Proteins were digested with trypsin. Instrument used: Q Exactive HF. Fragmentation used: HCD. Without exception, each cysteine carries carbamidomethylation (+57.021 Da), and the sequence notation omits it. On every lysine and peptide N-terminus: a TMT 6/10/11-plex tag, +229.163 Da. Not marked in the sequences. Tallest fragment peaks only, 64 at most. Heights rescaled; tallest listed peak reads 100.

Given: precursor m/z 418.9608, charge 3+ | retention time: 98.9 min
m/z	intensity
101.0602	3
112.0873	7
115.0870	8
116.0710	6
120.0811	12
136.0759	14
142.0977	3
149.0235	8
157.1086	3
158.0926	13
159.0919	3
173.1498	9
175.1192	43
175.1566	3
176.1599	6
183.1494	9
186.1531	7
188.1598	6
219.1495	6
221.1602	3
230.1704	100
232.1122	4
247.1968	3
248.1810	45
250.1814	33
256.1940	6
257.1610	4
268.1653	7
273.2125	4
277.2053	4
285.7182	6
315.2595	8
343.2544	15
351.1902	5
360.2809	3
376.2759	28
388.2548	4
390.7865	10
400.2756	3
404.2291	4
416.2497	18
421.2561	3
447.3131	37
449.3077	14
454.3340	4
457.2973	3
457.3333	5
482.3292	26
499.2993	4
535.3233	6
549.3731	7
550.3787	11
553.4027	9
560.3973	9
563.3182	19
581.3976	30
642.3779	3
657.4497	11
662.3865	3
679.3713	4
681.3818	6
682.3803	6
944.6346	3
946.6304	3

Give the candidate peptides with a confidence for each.
IRVPLAK
Probability correct: 0.98

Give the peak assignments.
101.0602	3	n/a
112.0873	7	Imm-R-NH3
115.0870	8	n/a
116.0710	6	n/a
120.0811	12	n/a
136.0759	14	n/a
142.0977	3	n/a
149.0235	8	n/a
157.1086	3	n/a
158.0926	13	n/a
159.0919	3	n/a
173.1498	9	n/a
175.1192	43	n/a
175.1566	3	n/a
176.1599	6	n/a
183.1494	9	n/a
186.1531	7	n/a
188.1598	6	n/a
219.1495	6	n/a
221.1602	3	n/a
230.1704	100	intact tag
232.1122	4	n/a
247.1968	3	n/a
248.1810	45	n/a
250.1814	33	b2++
256.1940	6	n/a
257.1610	4	n/a
268.1653	7	n/a
273.2125	4	n/a
277.2053	4	n/a
285.7182	6	n/a
315.2595	8	a1
343.2544	15	b1
351.1902	5	n/a
360.2809	3	n/a
376.2759	28	y1
388.2548	4	n/a
390.7865	10	n/a
400.2756	3	n/a
404.2291	4	n/a
416.2497	18	n/a
421.2561	3	n/a
447.3131	37	y2
449.3077	14	n/a
454.3340	4	n/a
457.2973	3	n/a
457.3333	5	n/a
482.3292	26	b2-NH3
499.2993	4	n/a
535.3233	6	n/a
549.3731	7	n/a
550.3787	11	n/a
553.4027	9	n/a
560.3973	9	y3
563.3182	19	n/a
581.3976	30	b3-NH3
642.3779	3	n/a
657.4497	11	y4
662.3865	3	n/a
679.3713	4	n/a
681.3818	6	n/a
682.3803	6	n/a
944.6346	3	n/a
946.6304	3	n/a

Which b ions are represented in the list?
b1 and b2.

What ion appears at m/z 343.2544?
Identity of m/z 343.2544: b1 - the first residue (I), charge 1+.

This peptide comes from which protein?
threonine ammonia-lyase (EMIHUDRAFT_455163, R1FKS7), residues 23 to 29 (other genes whose proteins hold it: 4).